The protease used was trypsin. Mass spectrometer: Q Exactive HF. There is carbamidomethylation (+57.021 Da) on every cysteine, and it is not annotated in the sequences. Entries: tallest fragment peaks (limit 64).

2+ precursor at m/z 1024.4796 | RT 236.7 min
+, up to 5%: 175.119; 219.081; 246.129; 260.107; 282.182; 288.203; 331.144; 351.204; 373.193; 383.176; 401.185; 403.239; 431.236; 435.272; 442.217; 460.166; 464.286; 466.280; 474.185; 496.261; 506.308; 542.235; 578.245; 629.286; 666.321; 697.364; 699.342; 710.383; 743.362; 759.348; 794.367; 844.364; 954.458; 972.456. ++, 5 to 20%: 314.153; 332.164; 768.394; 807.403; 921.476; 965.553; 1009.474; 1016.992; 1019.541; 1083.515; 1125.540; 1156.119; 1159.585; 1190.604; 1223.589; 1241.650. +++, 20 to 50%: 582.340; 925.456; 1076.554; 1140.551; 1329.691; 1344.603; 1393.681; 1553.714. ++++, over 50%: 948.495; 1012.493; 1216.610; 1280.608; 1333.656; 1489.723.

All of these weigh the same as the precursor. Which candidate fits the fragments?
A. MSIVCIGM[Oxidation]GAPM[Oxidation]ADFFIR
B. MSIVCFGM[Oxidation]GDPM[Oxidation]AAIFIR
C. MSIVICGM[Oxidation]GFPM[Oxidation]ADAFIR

(A)
Matched b and y ions by option: 13 for A, 6 for B and 10 for C.

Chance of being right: 99%
Explained peaks: y1 175.119, b2 219.081, y2 288.203, b3-H2O 314.153, b3 332.164, a4 403.239, b4 431.236, y3 435.272, y4 582.340, y5 697.364, b7-H2O 743.362, y6 768.394, y8-CH4SO 948.495, y8 1012.493, y10-CH4SO 1076.554, y9 1083.515, y10 1140.551, y11-CH4SO 1223.589, y12-CH4SO 1280.608, y12 1344.603, y14-CH4SO 1553.714